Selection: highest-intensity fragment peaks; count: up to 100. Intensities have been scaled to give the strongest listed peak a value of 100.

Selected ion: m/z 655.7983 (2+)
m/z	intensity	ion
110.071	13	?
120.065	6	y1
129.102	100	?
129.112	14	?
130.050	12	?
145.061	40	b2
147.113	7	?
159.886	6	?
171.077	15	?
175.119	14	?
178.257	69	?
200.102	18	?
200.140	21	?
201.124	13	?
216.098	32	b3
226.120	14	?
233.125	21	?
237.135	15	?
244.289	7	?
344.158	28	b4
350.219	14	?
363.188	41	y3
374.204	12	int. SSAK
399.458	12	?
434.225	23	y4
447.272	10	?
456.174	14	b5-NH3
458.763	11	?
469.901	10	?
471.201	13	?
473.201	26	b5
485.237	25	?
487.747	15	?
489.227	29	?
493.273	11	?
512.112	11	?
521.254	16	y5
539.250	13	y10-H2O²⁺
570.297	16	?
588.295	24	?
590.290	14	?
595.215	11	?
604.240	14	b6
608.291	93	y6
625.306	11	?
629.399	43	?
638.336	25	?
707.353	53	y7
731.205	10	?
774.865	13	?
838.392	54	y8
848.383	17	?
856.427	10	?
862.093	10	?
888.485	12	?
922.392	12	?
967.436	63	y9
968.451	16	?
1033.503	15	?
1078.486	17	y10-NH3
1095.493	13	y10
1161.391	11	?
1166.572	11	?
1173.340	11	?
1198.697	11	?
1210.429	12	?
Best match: SGAQEMVSSAKDT
Reliability: high, 99%
Calculated mass: 1309.5820 Da
Intensity explained: 40%
Backbone bonds with an ion: 10 of 12
Protein match: Perilipin-3 (PLIN3, O60664)
Stretches of unproven order: S1-G2, K11-D12

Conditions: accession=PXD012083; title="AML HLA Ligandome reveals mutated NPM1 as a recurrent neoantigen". The biological material was derived from Homo sapiens. Sample details: clinical group: acute myeloid leukemia; extract: HLA-bound peptides (immunoprecipitation). Peptides analyzed as is, no protease digest. Fragmented by HCD.